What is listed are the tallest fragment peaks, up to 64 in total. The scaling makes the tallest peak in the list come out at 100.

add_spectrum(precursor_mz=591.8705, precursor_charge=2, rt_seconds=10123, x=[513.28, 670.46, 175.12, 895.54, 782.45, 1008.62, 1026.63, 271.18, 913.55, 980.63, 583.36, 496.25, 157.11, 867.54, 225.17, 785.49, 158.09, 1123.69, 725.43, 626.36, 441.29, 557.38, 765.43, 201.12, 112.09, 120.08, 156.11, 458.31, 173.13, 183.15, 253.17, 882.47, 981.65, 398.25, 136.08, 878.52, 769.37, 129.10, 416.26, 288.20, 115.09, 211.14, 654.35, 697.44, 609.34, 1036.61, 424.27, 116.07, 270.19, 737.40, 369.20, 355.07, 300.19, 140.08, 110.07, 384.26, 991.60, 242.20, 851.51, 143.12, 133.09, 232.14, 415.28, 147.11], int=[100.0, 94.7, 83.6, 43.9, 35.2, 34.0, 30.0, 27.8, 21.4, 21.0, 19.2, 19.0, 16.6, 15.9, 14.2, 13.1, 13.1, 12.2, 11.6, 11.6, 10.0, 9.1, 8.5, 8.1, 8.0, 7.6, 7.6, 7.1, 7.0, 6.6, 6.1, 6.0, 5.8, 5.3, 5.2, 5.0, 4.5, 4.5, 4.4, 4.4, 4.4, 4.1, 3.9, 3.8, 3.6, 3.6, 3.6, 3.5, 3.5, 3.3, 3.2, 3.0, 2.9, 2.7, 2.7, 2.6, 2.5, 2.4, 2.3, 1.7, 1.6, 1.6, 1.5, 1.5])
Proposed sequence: RIQDIVGILR
Estimated confidence: confident
Mods: none
Chemical formula: C52H95N17O14
Calculated mass: 1181.7244 Da
Precursor error: +1.7 ppm
Cleavages seen: 9 of 9
Protein match: 28S rRNA (cytosine(4447)-C(5))-methyltransferase (NOP2, P46087)
Order not shown by the fragments: none
Ions assigned: 175.12 y1, 288.20 y2, 458.31 y4, 557.38 y5, 670.46 y6, 785.49 y7, 913.55 y8, 1026.63 y9, 398.25 b3, 513.28 b4, 626.36 b5, 725.43 b6, 782.45 b7, 895.54 b8, 1008.62 b9, 157.11 y1-18, 158.09 y1-17, 271.18 y2-17, 384.26 y3-17, 253.17 b2-17, 496.25 b4-17, 609.34 b5-17, 765.43 b7-17, 878.52 b8-17, 991.60 b9-17, 242.20 a2, 697.44 a6, 867.54 a8, 980.63 a9, 583.36 precursor-17^2, 112.09 Imm-R-17

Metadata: Sample: Homo sapiens. Sample conditions: strain: HEK293T; material: cells; method: Q Exactive, data-dependent MS/MS. Proteolysis was carried out with trypsin. Ion dissociation was performed by HCD.